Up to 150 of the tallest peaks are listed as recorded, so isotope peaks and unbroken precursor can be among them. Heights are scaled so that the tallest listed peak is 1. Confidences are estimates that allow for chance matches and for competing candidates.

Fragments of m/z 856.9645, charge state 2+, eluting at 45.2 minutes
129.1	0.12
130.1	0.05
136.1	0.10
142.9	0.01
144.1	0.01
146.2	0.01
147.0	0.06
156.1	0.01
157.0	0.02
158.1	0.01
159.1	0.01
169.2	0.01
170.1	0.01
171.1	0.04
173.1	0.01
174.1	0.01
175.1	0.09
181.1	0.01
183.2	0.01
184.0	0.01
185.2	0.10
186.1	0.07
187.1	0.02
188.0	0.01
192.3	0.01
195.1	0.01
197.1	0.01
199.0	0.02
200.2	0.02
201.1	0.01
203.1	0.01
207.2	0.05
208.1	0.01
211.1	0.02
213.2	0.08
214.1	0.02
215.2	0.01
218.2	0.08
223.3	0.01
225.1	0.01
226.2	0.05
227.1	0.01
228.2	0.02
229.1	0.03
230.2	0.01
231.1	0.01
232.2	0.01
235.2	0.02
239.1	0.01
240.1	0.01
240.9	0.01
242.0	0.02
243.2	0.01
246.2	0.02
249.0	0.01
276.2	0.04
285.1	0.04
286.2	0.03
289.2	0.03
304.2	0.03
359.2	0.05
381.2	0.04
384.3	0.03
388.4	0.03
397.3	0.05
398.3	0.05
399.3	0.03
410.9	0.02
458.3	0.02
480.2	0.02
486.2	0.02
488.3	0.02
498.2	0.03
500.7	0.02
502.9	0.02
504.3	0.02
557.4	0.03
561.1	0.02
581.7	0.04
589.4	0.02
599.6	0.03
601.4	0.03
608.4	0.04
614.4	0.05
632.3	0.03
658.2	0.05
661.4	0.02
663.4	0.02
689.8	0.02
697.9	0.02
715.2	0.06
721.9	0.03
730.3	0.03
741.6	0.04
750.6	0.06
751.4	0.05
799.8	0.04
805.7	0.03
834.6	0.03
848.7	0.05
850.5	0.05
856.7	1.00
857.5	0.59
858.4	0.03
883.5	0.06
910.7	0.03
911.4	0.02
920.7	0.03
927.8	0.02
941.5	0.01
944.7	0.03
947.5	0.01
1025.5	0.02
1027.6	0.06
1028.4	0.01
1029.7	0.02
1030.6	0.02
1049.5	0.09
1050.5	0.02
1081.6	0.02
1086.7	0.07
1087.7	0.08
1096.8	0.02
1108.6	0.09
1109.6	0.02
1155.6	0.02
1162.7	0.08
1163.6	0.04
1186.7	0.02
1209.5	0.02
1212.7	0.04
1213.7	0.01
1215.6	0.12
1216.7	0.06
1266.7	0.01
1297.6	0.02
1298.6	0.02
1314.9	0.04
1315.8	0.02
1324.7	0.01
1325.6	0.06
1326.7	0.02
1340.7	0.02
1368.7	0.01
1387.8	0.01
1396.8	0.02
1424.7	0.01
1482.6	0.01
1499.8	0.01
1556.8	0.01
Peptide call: FKLDTPQPATPEAVAK [0.99]
Mods: none
Precursor mass error: -0.0 ppm
Intensity explained: 12%
Bond coverage: 10 of 15
Organism: Mycolicibacterium smegmatis
Peaks accounted for:
147.0 → y(1)
218.2 → y(2)
614.4 → y(6)
883.5 → y(9)
1108.6 → y(11)
1209.5 → y(12)
1324.7 → y(13)
276.2 → b(2)
504.3 → b(4)
1325.6 → b(12)
1396.8 → b(13)
129.1 → y(1)-18
486.2 → b(4)-18
1081.6 → b(10)-18
1368.7 → a(13)
1109.6 → y(11) M+1
1326.7 → b(12) M+1

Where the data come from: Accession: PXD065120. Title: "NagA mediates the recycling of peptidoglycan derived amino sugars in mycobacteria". Sample organism: Mycolicibacterium smegmatis. Recorded for this sample: material: whole cells; medium: Middlebrook 7H9; time: mid-exponential phase (OD600 0.8); genotype: wild type. Peptides were produced with trypsin as the protease. Measured on Orbitrap Fusion. The fragment scans are low resolution (about ±0.5 m/z).